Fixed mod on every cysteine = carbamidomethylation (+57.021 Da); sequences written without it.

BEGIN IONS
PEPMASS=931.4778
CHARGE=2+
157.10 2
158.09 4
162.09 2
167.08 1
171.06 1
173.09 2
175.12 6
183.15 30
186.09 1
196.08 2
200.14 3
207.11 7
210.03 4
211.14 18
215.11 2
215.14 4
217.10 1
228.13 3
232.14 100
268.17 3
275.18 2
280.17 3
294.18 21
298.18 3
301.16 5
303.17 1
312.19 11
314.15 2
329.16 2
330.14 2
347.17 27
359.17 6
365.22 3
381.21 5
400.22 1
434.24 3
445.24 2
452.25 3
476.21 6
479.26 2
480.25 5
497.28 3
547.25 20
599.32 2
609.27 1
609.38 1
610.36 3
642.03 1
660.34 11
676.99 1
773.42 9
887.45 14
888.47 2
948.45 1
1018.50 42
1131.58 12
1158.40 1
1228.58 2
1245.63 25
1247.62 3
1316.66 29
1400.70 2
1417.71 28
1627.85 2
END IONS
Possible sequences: {"FSPLTANLMNLLAEN[+0.9840]GR": "firm"}
Elemental formula: C81H132N22O26S
Mass error: +0.4 ppm
Share of listed intensity explained: 89%
Taxon: Mus musculus
Neutral mass: 1860.941 Da
Stretches of unproven order: F1-S2, P3-L4
Ions assigned:
y1-NH3+ 158.09
internal-TA 173.09
y1+ 175.12
internal-PL-CO 183.15
internal-AN 186.09
internal-NL-CO 200.14
a2+ 207.11
internal-PL 211.14
y2-NH3+ 215.11
internal-LT 215.14
b2-H2O+ 217.10
internal-NL 228.13
y2+ 232.14
internal-SPL-H2O 280.17
internal-PLT-H2O 294.18
internal-SPL 298.18
internal-PLT 312.19
b3-H2O+ 314.15
y3-H2O+ 329.16
y3-NH3+ 330.14
y3+ 347.17
internal-NLM 359.17
internal-LTAN 400.22
b4+ 445.24
y4+ 476.21
internal-PLTAN 497.28
y5+ 547.25
b6-H2O+ 599.32
internal-PLTANL 610.36
y6+ 660.34
y7+ 773.42
y8+ 887.45
y9+ 1018.50
y10+ 1131.58
y11+ 1245.63
y12+ 1316.66
y13-NH3+ 1400.70
y13+ 1417.71
y15+ 1627.85

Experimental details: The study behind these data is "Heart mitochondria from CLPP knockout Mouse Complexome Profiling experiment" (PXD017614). The sample is from Mus musculus. Recorded for this sample: material: heart mitochondria; extract: digitonin, BN-PAGE gel slices. The protease used was trypsin. Spectrometer: Q Exactive. Note that fragments of known charge are reported as if singly charged.